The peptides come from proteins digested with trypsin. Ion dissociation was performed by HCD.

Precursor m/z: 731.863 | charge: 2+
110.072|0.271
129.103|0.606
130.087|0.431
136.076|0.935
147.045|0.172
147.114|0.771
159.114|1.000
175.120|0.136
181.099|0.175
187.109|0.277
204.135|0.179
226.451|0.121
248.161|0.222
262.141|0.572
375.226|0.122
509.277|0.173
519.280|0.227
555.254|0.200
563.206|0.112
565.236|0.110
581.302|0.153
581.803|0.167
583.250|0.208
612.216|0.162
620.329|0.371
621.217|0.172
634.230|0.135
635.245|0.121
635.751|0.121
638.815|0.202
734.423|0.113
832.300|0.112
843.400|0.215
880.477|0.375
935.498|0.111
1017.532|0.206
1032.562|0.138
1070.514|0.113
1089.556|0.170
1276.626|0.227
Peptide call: SVDGSHFITGSLDK (secure, 99%)
Molecular formula: C63H99N17O23
Calculated mass: 1461.7100 Da
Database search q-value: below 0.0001
Precursor neutral mass: 1461.711 Da
Order not fixed by the main ion series: S1-V2, G4-S5, F7-I8, G10-S11
Annotated peaks: 110.072 [immonium H], 129.103 [y1-H2O], 130.087 [y1-NH3], 147.114 [y1], 159.114 [a2], 187.109 [b2], 262.141 [y2], 375.226 [y3], 509.277 [y9 2+], 519.280 [y5], 555.254 [a6], 565.236 [b6-H2O], 581.302 [y11 2+], 581.803 [y11 2+ M+1], 583.250 [b6], 620.329 [y6], 638.815 [y12 2+], 843.400 [b8], 880.477 [y8], 1276.626 [y12]